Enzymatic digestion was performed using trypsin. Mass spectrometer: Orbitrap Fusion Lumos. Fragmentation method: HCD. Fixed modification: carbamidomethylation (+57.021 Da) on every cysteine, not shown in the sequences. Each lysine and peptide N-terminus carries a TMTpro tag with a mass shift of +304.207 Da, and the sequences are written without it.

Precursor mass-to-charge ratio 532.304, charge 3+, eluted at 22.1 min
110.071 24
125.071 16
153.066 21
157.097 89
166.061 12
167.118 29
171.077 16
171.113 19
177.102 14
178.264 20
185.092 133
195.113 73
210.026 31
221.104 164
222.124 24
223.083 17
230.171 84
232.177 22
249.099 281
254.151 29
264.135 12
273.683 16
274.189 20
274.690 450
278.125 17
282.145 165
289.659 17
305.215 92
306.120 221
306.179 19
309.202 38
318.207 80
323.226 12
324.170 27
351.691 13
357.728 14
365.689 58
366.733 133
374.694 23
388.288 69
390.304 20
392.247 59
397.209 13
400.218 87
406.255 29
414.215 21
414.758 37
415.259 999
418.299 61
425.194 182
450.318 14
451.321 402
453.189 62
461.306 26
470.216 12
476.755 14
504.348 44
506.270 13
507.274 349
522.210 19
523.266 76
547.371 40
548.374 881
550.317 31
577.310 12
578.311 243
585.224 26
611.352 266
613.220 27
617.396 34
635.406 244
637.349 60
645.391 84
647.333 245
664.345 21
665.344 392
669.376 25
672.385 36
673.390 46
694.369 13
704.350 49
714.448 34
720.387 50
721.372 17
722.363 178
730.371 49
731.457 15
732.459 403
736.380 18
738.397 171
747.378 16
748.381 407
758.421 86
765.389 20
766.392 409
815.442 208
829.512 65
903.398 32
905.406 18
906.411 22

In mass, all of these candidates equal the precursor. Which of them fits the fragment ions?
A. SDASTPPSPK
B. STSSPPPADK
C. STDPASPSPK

Chosen: A (SDASTPPSPK). Matched b and y ions: 14 for A, 2 for B and 8 for C.

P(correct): 0.99
Peak labels: internal-PS-CO (157.097), internal-PP-CO (167.118), internal-PS (185.092), internal-PP (195.113), internal-PPS-H2O (264.135), y(2)^2 (274.690), internal-PPS (282.145), whole tag (305.215), y(3)-H2O^2 (309.202), y(3)^2 (318.207), y(4)-H2O^2 (357.728), y(4)^2 (366.733), b(1) (392.247), y(5)-H2O^2 (406.255), y(5)^2 (415.259), y(1) (451.321), b(2) (507.274), y(2) (548.374), a(3) (550.317), b(3) (578.311), y(3)-H2O (617.396), y(3) (635.406), a(4) (637.349), b(4)-H2O (647.333), b(4) (665.344), y(4)-H2O (714.448), y(4) (732.459), a(5) (738.397), b(5)-H2O (748.381), b(5) (766.392), y(5) (829.512)